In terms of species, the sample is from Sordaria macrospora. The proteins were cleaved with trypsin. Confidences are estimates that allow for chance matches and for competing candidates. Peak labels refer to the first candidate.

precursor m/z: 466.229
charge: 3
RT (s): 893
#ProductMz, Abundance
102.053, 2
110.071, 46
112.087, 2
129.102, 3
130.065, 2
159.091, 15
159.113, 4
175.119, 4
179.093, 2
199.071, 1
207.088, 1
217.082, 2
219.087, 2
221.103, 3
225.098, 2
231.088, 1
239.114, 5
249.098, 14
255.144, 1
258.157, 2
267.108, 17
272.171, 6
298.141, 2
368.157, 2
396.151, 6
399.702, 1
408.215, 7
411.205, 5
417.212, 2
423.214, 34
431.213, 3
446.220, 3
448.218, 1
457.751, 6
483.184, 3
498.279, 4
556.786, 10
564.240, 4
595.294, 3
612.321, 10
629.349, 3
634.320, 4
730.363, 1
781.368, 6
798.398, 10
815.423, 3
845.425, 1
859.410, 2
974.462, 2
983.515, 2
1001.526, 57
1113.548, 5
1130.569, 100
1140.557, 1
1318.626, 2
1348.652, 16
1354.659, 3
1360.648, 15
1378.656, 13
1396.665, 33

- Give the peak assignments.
  y1 175.119, y2 272.171, y4 2+ 258.157, y5 629.349, y6 815.423, y6 2+ 408.215, y7 2+ 457.751, y8 1001.526, y9 1130.569, y10 2+ 634.320, y10 3+ 423.214, b2 267.108, b3 396.151, b4 483.184, y2-NH3 255.144, y4-NH3 498.279, y5-NH3 612.321, y6-NH3 798.398, y6-NH3 2+ 399.702, y8-H2O 983.515, y9-NH3 1113.548, y9-H2O 2+ 556.786, b2-H2O 249.098, b5-H2O 564.240, a2 239.114, a3 368.157, p 1396.665, int. ES-H2O 199.071, int. ES 217.082, immonium H 110.071, immonium R-NH3 112.087, immonium W 159.091

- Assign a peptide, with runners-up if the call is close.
  [+42.0106]-SHESVWNSRPR, probability 99%